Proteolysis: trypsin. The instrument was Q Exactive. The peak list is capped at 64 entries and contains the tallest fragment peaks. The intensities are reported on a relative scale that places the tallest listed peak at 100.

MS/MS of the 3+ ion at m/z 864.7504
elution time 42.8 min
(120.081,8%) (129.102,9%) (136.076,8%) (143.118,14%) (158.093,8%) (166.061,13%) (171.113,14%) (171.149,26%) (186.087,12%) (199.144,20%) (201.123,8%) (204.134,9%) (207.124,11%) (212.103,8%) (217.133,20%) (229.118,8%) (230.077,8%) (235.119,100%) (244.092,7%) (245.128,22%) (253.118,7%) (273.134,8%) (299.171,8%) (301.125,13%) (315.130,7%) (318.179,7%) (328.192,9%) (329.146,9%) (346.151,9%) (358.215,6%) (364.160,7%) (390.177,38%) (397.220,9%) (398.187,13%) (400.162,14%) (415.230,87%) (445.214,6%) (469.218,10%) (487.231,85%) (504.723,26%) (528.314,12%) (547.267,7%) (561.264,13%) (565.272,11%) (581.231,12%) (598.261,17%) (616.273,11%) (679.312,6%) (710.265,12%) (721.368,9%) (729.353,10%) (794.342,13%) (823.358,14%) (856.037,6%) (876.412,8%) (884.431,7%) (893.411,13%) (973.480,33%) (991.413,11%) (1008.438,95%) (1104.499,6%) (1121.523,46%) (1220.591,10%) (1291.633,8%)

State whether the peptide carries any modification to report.
None to report.

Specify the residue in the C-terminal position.
Alanine (A).

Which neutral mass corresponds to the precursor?
2591.229 Da, which is the difference m/z − 1.00728 multiplied by 3.

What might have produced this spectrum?
1. NAIEHNDVDIVAVNDPFIEPHYA (almost certain, 99%)

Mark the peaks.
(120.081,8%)[immonium F] (129.102,9%)[unknown] (136.076,8%)[immonium Y] (143.118,14%)[internal VA-CO] (158.093,8%)[a(2)+] (166.061,13%)[unknown] (171.113,14%)[internal VA] (171.149,26%)[unknown] (186.087,12%)[b(2)+] (199.144,20%)[unknown] (201.123,8%)[internal DI-CO] (204.134,9%)[unknown] (207.124,11%)[internal PH-CO] (212.103,8%)[unknown] (217.133,20%)[internal PF-CO] (229.118,8%)[internal DI] (230.077,8%)[internal ND] (235.119,100%)[internal PH] (244.092,7%)[unknown] (245.128,22%)[internal PF] (253.118,7%)[y(2)+] (273.134,8%)[unknown] (299.171,8%)[b(3)+] (301.125,13%)[unknown] (315.130,7%)[unknown] (318.179,7%)[unknown] (328.192,9%)[unknown] (329.146,9%)[internal NDV] (346.151,9%)[internal EPH-H2O] (358.215,6%)[internal PFI] (364.160,7%)[internal EPH] (390.177,38%)[y(3)+] (397.220,9%)[unknown] (398.187,13%)[unknown] (400.162,14%)[unknown] (415.230,87%)[unknown] (445.214,6%)[unknown] (469.218,10%)[y(4)-H2O+] (487.231,85%)[y(4)+] (504.723,26%)[b(9)++] (528.314,12%)[unknown] (547.267,7%)[b(5)-H2O+] (561.264,13%)[b(10)++] (565.272,11%)[b(5)+] (581.231,12%)[unknown] (598.261,17%)[y(5)-H2O+] (616.273,11%)[y(5)+] (679.312,6%)[b(6)+] (710.265,12%)[unknown] (721.368,9%)[internal PFIEPH] (729.353,10%)[y(6)+] (794.342,13%)[b(7)+] (823.358,14%)[unknown] (856.037,6%)[unknown] (876.412,8%)[unknown] (884.431,7%)[unknown] (893.411,13%)[b(8)+] (973.480,33%)[y(8)+] (991.413,11%)[b(9)-NH3+] (1008.438,95%)[b(9)+] (1104.499,6%)[b(10)-NH3+] (1121.523,46%)[b(10)+] (1220.591,10%)[b(11)+] (1291.633,8%)[b(12)+]

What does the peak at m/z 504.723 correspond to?
Identity of m/z 504.723: b(9)++ - the first 9 residues (NAIEHNDVD), charge 2+.